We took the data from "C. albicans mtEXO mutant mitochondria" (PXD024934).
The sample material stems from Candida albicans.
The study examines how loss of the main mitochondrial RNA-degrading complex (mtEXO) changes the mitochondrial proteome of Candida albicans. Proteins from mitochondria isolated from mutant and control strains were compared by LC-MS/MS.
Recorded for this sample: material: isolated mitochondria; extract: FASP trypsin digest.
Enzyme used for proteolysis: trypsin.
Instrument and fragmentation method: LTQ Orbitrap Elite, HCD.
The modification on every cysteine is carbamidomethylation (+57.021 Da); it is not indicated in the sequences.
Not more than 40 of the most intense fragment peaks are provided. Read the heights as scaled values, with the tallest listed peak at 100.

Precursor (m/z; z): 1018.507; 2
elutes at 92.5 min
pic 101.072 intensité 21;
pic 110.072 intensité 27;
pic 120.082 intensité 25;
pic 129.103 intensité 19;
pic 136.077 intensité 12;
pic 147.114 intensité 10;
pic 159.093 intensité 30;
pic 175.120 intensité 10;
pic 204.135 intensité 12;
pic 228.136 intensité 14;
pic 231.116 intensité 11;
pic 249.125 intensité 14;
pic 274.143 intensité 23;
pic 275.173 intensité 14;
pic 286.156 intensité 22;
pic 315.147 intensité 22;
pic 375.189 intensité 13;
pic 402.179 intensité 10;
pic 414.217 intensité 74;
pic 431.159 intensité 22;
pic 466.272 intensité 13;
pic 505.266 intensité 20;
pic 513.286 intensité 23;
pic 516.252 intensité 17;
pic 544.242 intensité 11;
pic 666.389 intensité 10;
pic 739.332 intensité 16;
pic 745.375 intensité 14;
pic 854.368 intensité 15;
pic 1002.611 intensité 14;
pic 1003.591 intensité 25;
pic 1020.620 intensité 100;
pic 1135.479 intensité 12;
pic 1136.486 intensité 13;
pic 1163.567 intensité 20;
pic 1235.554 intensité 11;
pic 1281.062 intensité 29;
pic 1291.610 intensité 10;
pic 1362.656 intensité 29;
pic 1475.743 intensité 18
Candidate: EFNGIIAQTTNDNITEAGK (strong)
PTMs: none | Elemental formula: C86H138N24O33 | Theoretical neutral mass: 2034.9858 Da | Cleavages seen: 8 of 18 | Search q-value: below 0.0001 | Protein: Cytochrome b-c1 complex reductase subunit, mitochondrial (COR1, A0A1D8PP59) | Species: Candida albicans | Precursor neutral mass: 2034.999 Da
Fragment annotation:
pic 101.072 intensité 21 imm(Q);
pic 110.072 intensité 27 ?;
pic 120.082 intensité 25 imm(F);
pic 129.103 intensité 19 y1-H2O;
pic 136.077 intensité 12 ?;
pic 147.114 intensité 10 y1;
pic 159.093 intensité 30 ?;
pic 175.120 intensité 10 ?;
pic 204.135 intensité 12 y2;
pic 228.136 intensité 14 ?;
pic 231.116 intensité 11 ?;
pic 249.125 intensité 14 a2;
pic 274.143 intensité 23 ?;
pic 275.173 intensité 14 y3;
pic 286.156 intensité 22 ?;
pic 315.147 intensité 22 ?;
pic 375.189 intensité 13 ?;
pic 402.179 intensité 10 ?;
pic 414.217 intensité 74 ?;
pic 431.159 intensité 22 b4-NH3;
pic 466.272 intensité 13 ?;
pic 505.266 intensité 20 y5;
pic 513.286 intensité 23 ?;
pic 516.252 intensité 17 ?;
pic 544.242 intensité 11 b5-NH3;
pic 666.389 intensité 10 ?;
pic 739.332 intensité 16 ?;
pic 745.375 intensité 14 ?;
pic 854.368 intensité 15 ?;
pic 1002.611 intensité 14 ?;
pic 1003.591 intensité 25 ?;
pic 1020.620 intensité 100 ?;
pic 1135.479 intensité 12 ?;
pic 1136.486 intensité 13 ?;
pic 1163.567 intensité 20 y11;
pic 1235.554 intensité 11 ?;
pic 1281.062 intensité 29 ?;
pic 1291.610 intensité 10 y12;
pic 1362.656 intensité 29 y13;
pic 1475.743 intensité 18 y14